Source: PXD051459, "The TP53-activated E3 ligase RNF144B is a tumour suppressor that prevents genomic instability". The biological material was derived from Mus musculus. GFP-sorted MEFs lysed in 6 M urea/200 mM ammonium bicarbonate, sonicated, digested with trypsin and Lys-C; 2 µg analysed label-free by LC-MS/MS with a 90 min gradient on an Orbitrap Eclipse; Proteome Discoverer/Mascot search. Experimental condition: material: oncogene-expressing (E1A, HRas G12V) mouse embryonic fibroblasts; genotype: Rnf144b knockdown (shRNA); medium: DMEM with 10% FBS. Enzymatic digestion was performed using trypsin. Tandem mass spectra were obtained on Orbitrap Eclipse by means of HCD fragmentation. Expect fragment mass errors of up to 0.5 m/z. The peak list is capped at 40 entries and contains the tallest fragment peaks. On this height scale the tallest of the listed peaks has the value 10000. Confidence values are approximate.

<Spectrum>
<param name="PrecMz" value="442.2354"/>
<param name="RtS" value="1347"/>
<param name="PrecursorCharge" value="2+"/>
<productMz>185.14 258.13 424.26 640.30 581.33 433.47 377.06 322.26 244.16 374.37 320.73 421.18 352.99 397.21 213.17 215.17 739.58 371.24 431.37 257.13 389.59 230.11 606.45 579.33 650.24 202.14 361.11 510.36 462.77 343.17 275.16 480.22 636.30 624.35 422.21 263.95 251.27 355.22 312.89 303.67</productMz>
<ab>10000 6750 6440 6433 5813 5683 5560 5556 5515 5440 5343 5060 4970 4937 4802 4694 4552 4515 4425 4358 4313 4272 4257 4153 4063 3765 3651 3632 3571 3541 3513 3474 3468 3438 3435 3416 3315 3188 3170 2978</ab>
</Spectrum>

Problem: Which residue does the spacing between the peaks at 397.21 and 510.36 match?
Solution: Between the peaks lies a gap of 113.15, matching leucine or isoleucine (L/I), for which the residue mass is 113.08.

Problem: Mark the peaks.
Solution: 581.33: y6+, 433.47: precursor-H2O++, 374.37: b5+, 397.21: y4+, 739.58: y8+, 202.14: b3+, 510.36: y5+, 624.35: b7+, 303.67: b7-H2O++

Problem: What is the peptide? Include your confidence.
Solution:
- SGGTALHVAA [98%]

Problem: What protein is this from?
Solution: Protein phosphatase 1 regulatory subunit 12A (Ppp1r12a, Q9DBR7), residues 198 to 207.

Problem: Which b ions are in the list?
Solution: b3, b5 and b7.

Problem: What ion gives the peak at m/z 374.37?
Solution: The ion b5+ gives the peak at m/z 374.37; it corresponds to the first 5 residues (SGGTA), charge 1+.

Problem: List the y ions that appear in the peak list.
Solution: y4, y5, y6 and y8.